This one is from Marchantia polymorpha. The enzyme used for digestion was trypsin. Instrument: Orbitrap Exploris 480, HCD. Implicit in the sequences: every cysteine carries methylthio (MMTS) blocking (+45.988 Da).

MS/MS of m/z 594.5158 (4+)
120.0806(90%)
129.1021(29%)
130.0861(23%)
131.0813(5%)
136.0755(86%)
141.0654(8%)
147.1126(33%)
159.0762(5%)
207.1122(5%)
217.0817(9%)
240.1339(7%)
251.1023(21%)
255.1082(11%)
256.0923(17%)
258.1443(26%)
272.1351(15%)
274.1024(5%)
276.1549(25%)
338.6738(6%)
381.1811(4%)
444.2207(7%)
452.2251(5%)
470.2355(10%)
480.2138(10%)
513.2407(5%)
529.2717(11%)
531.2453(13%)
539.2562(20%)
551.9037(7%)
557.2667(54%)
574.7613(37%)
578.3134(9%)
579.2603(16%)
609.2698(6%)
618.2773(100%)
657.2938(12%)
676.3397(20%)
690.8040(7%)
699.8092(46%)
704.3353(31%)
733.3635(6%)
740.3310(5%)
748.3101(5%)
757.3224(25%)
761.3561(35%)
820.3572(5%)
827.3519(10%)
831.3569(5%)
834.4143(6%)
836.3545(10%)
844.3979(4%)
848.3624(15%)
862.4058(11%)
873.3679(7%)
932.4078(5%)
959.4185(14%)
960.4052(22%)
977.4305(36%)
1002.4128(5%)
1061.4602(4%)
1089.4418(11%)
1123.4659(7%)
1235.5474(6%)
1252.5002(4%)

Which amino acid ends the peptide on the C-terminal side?
The residue is lysine (K).

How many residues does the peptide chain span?
It has 22 residues.

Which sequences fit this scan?
DRPTSFGTDYSSGRPGDSSEEK (0.99)

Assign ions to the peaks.
* 120.0806 = immonium F
* 129.1021 = y1-H2O
* 130.0861 = y1-NH3
* 131.0813 = int GT-CO
* 136.0755 = immonium Y
* 141.0654 = int GT-H2O
* 147.1126 = y1
* 159.0762 = int GT
* 217.0817 = int TD
* 251.1023 = int YS
* 255.1082 = b2-NH3
* 256.0923 = int GTD-H2O
* 258.1443 = y2-H2O
* 272.1351 = b2
* 274.1024 = int GTD
* 276.1549 = y2
* 381.1811 = b7 2+
* 452.2251 = b4-H2O
* 470.2355 = b4
* 480.2138 = b9-H2O 2+
* 529.2717 = a5
* 531.2453 = y10 2+
* 539.2562 = b5-H2O
* 557.2667 = b5
* 574.7613 = y11 2+
* 579.2603 = y5
* 609.2698 = y12-H2O 2+
* 618.2773 = y12 2+
* 676.3397 = a6
* 690.8040 = y13-H2O 2+
* 699.8092 = y13 2+
* 704.3353 = b6
* 733.3635 = a7
* 748.3101 = y14-H2O 2+
* 757.3224 = y14 2+
* 761.3561 = b7
* 827.3519 = y16-H2O 2+
* 834.4143 = a8
* 836.3545 = y16 2+
* 844.3979 = b8-H2O
* 848.3624 = y8
* 862.4058 = b8
* 959.4185 = b9-H2O
* 960.4052 = b9-NH3
* 977.4305 = b9
* 1123.4659 = b10-NH3
* 1235.5474 = y12

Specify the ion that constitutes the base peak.
Peak at m/z 618.2773, assigned y12 2+: the last 12 residues (SSGRPGDSSEEK), charge 2+.

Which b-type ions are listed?
b2, b4, b5, b6, b7, b8 and b9.

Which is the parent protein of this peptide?
S-acyltransferase (AXG93_2139s1350, A0A176WMR1), residues 594 to 615 (other genes whose proteins hold it: 1).

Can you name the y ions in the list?
y1, y2, y5, y8, y10, y11, y12, y13, y14 and y16.